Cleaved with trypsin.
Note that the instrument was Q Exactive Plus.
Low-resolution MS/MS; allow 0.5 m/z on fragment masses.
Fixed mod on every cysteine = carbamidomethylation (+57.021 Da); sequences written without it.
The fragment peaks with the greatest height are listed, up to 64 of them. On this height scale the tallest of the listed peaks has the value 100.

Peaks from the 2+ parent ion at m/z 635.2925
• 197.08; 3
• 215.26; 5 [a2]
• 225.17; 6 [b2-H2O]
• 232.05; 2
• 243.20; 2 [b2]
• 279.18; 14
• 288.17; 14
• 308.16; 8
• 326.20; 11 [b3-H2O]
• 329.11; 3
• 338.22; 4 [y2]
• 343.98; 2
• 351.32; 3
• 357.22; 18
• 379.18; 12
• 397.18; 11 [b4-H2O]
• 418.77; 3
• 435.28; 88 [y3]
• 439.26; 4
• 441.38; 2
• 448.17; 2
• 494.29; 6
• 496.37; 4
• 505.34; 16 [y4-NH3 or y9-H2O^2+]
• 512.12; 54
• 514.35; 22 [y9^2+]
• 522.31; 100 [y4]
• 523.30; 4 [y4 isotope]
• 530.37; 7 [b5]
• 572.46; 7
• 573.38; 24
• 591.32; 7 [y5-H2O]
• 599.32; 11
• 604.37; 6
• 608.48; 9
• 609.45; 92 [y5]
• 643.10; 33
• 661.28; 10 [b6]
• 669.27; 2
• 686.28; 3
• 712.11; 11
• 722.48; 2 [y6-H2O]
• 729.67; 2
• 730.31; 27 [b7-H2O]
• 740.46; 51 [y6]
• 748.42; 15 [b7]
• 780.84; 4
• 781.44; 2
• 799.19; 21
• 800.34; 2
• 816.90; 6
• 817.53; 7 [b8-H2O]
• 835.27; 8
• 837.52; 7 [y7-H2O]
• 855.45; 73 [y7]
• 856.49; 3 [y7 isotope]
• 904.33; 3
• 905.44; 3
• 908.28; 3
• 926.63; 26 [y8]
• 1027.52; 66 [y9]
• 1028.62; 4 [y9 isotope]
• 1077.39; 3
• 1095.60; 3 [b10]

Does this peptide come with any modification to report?
The answer is no.

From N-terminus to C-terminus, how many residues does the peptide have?
It has 11 residues.

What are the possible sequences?
EITADMSSPYR - high